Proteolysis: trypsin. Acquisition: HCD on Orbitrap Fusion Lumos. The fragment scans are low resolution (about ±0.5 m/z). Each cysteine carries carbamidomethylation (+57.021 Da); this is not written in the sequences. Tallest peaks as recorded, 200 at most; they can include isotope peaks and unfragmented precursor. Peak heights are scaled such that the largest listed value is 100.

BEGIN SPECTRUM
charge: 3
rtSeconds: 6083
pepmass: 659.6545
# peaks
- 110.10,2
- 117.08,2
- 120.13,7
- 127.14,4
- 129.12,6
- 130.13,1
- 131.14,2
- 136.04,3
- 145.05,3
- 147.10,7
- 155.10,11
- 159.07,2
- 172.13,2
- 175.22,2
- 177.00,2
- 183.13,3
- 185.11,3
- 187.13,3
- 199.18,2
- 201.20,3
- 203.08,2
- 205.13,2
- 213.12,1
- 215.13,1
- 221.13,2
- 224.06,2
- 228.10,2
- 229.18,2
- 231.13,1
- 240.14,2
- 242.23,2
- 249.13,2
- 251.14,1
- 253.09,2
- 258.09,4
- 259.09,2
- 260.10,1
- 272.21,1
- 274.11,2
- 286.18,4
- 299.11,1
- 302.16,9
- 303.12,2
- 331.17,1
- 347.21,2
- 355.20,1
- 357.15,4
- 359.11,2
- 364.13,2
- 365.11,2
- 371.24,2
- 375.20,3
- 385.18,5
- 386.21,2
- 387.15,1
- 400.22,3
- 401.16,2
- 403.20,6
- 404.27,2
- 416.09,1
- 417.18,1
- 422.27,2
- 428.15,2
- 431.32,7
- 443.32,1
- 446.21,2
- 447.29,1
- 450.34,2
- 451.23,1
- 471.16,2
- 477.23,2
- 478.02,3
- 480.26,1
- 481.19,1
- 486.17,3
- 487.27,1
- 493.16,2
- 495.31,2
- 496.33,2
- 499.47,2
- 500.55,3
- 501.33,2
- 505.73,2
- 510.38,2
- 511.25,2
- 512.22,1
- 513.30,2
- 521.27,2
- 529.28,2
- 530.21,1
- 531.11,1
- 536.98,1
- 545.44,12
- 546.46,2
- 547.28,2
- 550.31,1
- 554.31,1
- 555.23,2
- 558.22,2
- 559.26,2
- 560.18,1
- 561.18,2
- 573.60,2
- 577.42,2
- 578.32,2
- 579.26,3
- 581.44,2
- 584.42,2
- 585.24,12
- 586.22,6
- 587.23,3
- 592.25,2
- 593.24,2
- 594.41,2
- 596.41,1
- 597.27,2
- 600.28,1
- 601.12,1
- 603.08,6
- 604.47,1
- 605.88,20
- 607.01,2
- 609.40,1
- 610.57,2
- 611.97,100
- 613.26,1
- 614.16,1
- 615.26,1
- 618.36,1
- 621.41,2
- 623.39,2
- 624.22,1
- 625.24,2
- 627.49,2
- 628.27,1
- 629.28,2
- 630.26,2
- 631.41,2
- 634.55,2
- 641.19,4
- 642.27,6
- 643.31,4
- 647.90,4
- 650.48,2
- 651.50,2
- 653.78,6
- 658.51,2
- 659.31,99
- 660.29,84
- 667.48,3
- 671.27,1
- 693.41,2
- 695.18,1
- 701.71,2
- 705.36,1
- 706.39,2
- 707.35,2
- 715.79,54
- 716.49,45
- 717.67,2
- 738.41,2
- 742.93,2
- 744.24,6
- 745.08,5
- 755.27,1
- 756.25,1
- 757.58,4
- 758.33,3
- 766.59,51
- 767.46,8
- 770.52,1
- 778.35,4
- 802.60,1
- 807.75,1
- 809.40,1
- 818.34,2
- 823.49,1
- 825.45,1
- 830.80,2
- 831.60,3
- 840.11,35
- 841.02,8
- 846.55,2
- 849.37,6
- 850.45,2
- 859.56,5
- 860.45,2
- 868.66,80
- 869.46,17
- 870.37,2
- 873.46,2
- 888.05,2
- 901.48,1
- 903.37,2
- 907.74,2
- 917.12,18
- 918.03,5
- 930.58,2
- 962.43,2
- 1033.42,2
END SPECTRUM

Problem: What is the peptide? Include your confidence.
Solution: GSPGFTPEDLDRLVACSR
ID confidence: 0.99
Other possibilities: n/a

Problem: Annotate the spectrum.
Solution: 592.25 [y5] | 545.44 [y9²⁺] | 715.79 [y12²⁺] | 766.59 [y13²⁺] | 840.11 [y14²⁺] | 868.66 [y15²⁺] | 917.12 [y16²⁺] | 611.97 [y16³⁺] | 145.05 [b2] | 242.23 [b3] | 446.21 [b5] | 605.88 [y16-H2O³⁺] | 529.28 [b6-H2O] | 120.13 [Imm-F]

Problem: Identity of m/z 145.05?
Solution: The m/z 145.05 peak is b2, meaning the first 2 residues (GS), charge 1+.